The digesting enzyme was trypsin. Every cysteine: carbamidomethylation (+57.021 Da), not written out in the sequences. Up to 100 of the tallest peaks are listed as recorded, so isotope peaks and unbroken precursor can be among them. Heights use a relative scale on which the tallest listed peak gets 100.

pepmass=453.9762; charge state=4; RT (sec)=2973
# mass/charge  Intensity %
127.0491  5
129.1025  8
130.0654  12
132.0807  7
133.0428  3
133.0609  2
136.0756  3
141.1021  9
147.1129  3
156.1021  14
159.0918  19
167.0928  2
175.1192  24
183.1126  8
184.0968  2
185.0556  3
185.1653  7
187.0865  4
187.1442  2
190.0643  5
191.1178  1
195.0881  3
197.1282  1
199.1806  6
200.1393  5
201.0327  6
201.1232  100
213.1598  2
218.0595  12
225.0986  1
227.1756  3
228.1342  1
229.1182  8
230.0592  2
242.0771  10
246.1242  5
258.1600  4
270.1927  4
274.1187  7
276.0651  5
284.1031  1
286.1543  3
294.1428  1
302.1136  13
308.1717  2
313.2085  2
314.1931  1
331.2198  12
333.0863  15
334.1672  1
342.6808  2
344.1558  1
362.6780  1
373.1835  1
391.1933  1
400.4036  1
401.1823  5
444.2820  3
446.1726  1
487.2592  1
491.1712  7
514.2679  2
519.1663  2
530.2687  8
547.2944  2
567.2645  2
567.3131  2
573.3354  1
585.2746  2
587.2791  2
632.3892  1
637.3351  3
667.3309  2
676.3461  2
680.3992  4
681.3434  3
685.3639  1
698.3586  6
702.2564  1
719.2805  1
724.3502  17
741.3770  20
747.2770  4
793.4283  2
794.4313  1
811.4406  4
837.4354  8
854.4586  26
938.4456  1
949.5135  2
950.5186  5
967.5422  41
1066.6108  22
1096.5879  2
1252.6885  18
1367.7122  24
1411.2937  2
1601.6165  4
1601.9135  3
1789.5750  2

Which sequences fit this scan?
  DIGCDWVILGHSERR | 0.99

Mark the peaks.
ion	m/z
immonium C(cam)	133.0428
immonium W	159.0918
internal GH-28	167.0928
y1	175.1192
internal VI-28	185.1653
internal GC-28	190.0643
internal GH	195.0881
internal IL-28	199.1806
a2	201.1232
internal VI	213.1598
internal GC	218.0595
internal HS	225.0986
internal IL	227.1756
b2	229.1182
internal WV-28	258.1600
internal DW-28	274.1187
internal CD	276.0651
internal WV	286.1543
internal DW	302.1136
internal LGH	308.1717
y2-18	313.2085
y2-17	314.1931
y2	331.2198
internal GCD	333.0863
y5-17^2+	334.1672
y5^2+	342.6808
y6-17^2+	362.6780
internal SER	373.1835
internal DWV	401.1823
b4	446.1726
internal DWVI	514.2679
internal GCDW	519.1663
y4-17	530.2687
y4	547.2944
y5-17	667.3309
a6	719.2805
y6-17	724.3502
y6	741.3770
b6	747.2770
y7-17	837.4354
y7	854.4586
y8-17	950.5186
y8	967.5422
y9	1066.6108
y10	1252.6885
y11	1367.7122

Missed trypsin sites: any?
The peptide has 1, after R14.

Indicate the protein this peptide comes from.
Triosephosphate isomerase (TPI, P48501), residues 86 to 100 (not unique: other genes encoding it, 1).

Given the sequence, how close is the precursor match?
Against the calculated m/z of 453.9757, the error is +1.1 ppm.

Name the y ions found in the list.
y1, y2, y4, y5, y6, y7, y8, y9, y10 and y11.